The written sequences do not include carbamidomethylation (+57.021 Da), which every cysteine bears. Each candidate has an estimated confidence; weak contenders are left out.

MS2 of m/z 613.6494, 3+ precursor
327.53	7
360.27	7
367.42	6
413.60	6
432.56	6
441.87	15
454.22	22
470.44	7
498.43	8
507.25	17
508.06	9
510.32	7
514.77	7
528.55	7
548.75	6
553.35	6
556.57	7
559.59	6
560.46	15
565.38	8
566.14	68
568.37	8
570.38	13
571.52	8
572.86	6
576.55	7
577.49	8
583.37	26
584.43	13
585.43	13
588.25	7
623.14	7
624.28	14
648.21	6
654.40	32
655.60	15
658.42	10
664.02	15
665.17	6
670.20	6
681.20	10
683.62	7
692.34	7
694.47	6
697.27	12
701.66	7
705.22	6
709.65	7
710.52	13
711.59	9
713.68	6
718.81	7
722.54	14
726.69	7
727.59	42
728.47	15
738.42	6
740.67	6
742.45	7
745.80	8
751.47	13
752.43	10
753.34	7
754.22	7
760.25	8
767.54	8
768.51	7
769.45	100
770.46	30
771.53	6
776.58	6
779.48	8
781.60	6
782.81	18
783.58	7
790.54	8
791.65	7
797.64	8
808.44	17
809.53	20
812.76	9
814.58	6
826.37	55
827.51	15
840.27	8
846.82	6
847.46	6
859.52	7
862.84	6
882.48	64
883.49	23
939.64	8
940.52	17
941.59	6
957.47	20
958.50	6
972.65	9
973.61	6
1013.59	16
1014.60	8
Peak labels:
y4 454.22
y5 583.37
y6 654.40
y7 769.45
y8 882.48
y8++ 441.87
y9 1013.59
y9++ 507.25
y15+++ 566.14
b7 826.37
b8 957.47
b14++ 790.54
b7-H2O 808.44
b6 or y13++ 727.59
y5 iso1 584.43
y7 iso1 770.46
b7 iso1 827.51
y8 iso1 883.49
b8 iso1 958.50
y9 iso1 1014.60
ID: (+27.99)-DLKLDNVMLDAEGHIK
Chance of being right: 0.85
PTMs: formylation on the N-terminus
Chemical formula: C79H131N21O27S
Calculated monoisotopic mass: 1837.9244 Da
Share of listed intensity explained: 47%
Protein: Protein kinase C gamma type (Prkcg, P63318)
Location: 480-495
Taxon: Mus musculus
Precursor neutral mass: 1837.926 Da
Residues whose order the peaks leave open: L2-V7, G13-H14, I15-K16

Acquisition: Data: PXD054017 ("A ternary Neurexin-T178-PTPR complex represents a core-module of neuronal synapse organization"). Species in the dataset: Mus musculus and Rattus norvegicus. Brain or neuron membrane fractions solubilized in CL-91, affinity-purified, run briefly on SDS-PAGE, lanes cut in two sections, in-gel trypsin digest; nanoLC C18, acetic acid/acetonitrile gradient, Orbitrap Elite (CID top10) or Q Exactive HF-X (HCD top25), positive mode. Digestion: trypsin. Fragmentation | CID. Expect fragment mass errors of up to 0.5 m/z.